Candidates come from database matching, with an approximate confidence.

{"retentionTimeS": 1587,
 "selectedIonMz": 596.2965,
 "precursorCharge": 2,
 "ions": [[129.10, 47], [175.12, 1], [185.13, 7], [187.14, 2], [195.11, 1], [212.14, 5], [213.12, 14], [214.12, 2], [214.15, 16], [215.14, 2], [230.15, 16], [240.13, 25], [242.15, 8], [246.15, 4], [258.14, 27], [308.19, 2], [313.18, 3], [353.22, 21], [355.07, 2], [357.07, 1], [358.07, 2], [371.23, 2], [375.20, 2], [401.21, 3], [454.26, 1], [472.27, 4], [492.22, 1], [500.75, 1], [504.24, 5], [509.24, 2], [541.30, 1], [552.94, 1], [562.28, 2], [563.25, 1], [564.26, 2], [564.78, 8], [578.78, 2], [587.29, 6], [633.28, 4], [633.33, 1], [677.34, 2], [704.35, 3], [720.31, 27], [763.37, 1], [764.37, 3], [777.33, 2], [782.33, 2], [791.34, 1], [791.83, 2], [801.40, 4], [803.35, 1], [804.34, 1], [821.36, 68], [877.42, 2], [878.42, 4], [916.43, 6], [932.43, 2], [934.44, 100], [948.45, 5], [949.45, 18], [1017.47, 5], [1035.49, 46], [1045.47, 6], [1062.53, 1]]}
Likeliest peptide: (+57.02)-VTLTSEEEAR [moderate, 75%] or something else [very low, 25%]
Observed mass: 1190.578 Da
What each peak is: 129.10 a1 | 175.12 y1 | 187.14 TL-CO internal | 215.14 TL internal | 230.15 a2 | 240.13 b2-H2O | 246.15 y2 | 258.14 b2 | 353.22 b3-H2O | 371.23 b3 | 375.20 y3 | 454.26 b4-H2O | 472.27 b4 | 504.24 y4 | 509.24 y9-H2O++ | 541.30 b5-H2O | 587.29 prec-H2O++ | 633.28 y5 | 720.31 y6 | 803.35 y7-H2O | 821.36 y7 | 916.43 y8-H2O | 934.44 y8 | 1017.47 b9 | 1035.49 y9

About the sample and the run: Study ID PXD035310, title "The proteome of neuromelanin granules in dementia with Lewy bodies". The sample comes from Homo sapiens. Proteins were digested with trypsin. The instrument was Orbitrap Fusion Lumos, and the fragmentation method was HCD.